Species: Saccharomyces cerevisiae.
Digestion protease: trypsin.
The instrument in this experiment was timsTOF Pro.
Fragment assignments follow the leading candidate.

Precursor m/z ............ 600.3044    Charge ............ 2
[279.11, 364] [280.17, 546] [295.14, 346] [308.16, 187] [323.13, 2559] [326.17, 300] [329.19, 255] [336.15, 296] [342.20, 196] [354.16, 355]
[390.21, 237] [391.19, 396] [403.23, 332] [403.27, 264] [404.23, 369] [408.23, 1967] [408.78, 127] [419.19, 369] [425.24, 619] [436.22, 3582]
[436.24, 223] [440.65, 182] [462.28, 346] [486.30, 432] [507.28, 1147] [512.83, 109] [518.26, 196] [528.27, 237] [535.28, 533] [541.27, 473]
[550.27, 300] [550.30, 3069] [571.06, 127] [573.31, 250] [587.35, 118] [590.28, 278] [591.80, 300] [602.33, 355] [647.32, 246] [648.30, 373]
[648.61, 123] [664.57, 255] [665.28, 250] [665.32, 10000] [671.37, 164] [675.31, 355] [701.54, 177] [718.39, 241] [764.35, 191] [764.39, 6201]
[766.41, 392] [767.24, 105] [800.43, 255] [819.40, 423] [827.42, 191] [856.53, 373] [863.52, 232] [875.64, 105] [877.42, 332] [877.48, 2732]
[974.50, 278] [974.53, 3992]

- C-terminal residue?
  Arginine, i.e. R.

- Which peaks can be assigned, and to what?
  y3 +VER (403.23) | y4 +F (550.30) | y5 +D (665.32) | y6 +V (764.39) | y7 +L (877.48) | y8 +P (974.53) | b3 +[Gln->pyro-Glu]-QNP (323.13) | b4 +L (436.22) | b5 +V (535.28) | y5-H2O (647.32) | y5-NH3 (648.30) | b4-NH3 (419.19) | b5-NH3 (518.26) | a3 (295.14) | a4 (408.23) | precursor-NH3++ (591.80) | internal-PLVD (425.24) | internal-PLVDFV (671.37)

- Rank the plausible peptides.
  [Gln->pyro-Glu]-QNPLVDFVER - very strong